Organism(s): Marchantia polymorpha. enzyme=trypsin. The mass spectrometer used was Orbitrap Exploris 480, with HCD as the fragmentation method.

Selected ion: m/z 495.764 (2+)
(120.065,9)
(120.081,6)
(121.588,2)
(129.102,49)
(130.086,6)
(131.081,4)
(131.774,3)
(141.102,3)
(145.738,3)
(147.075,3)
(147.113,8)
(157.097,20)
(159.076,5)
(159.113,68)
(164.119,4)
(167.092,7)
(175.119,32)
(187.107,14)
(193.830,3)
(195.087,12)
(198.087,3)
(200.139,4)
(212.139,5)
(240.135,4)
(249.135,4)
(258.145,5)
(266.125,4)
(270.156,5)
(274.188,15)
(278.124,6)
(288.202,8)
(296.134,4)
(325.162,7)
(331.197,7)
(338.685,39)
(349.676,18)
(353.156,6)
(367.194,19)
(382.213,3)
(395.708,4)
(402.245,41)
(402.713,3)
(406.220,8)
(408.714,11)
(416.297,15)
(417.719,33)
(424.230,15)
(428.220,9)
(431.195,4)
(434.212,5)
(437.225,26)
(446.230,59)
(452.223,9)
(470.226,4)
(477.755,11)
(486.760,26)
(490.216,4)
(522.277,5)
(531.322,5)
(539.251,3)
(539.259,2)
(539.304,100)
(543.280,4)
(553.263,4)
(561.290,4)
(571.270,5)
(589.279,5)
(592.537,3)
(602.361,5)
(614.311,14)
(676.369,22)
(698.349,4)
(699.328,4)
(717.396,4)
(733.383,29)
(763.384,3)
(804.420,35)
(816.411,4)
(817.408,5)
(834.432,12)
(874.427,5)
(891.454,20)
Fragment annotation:
175.119 → y1
274.188 → y2
402.245 → y3
539.304 → y4
270.156 → y4 2+
676.369 → y5
338.685 → y5 2+
733.383 → y6
367.194 → y6 2+
834.432 → y7
417.719 → y7 2+
891.454 → y8
446.230 → y8 2+
157.097 → b2
258.145 → b3
452.223 → b5
589.279 → b6
816.411 → b8
522.277 → y4-NH3
817.408 → y7-NH3
874.427 → y8-NH3
437.225 → y8-H2O 2+
240.135 → b3-H2O
434.212 → b5-H2O
571.270 → b6-H2O
699.328 → b7-H2O
129.102 → a2
424.230 → a5
561.290 → a6
486.760 → p-H2O 2+
131.081 → int. GT-CO
159.076 → int. GT
167.092 → int. GH-CO
195.087 → int. GH
266.125 → int. HQ
278.124 → int. TGH-H2O
296.134 → int. TGH
353.156 → int. GTGH
Peptide candidates:
1) VGTGHHQVR	99%
Theoretical neutral mass: 989.5155 Da
Matched intensity: 66%
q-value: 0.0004
Protein: WD repeat-containing protein 74 (AXG93_1842s1160, A0A176WGD3)
Position in protein: 247-255
Order not fixed by the main ion series: none